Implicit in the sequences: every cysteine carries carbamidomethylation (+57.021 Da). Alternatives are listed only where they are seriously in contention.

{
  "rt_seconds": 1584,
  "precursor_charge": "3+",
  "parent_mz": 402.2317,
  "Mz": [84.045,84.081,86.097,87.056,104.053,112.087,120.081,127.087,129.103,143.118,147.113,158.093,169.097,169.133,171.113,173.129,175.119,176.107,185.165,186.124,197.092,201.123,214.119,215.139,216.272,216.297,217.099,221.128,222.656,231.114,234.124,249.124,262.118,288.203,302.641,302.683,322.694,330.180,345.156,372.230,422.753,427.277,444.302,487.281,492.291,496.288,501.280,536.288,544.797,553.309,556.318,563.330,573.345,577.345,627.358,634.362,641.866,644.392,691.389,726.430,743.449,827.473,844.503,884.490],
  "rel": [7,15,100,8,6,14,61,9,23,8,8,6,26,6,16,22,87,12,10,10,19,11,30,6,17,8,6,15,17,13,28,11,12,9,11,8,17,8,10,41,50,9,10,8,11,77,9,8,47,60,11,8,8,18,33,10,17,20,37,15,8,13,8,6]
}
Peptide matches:
1. VNFTVAEIRR (confidence 99%)
Mods: none
Molecular formula: C53H89N17O15
Theoretical neutral mass: 1203.6724 Da
Share of listed intensity explained: 73%
Bond coverage: 8 of 9
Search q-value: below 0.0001
Protein: Elongation factor 2 (EmuJ_000865300, A0A068Y960)
Neutral mass: 1203.673 Da
Order not shown by the fragments: I8-R9
Ions assigned:
84.045,Imm-E-H2O
86.097,Imm-L/I
87.056,Imm-N
112.087,Imm-R-NH3
120.081,Imm-F
143.118,internal VA-CO
158.093,y1-NH3
171.113,internal VA
173.129,internal TV-CO
175.119,y1
186.124,a2
197.092,b2-NH3
201.123,internal TV
214.119,b2
221.128,internal FT-CO
222.656,y3 2+
231.114,internal FT-H2O
234.124,internal NF-CO
249.124,internal FT
262.118,internal NF
322.694,y5 2+
372.230,y6 2+
422.753,y7 2+
427.277,y3-NH3
444.302,y3
487.281,y8-H2O 2+
496.288,y8 2+
544.797,y9-NH3 2+
553.309,y9 2+
556.318,y4-NH3
573.345,y4
627.358,y5-NH3
726.430,y6-NH3
743.449,y6
827.473,y7-NH3
844.503,y7

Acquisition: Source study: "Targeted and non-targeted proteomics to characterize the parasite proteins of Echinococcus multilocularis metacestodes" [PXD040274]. Organism(s): Echinococcus multilocularis. Sample details: material: metacestode vesicle tissue; method: nanoLC C18, Q Exactive, data-dependent label-free. Proteolysis was carried out with trypsin. MS2 fragmentation method: HCD.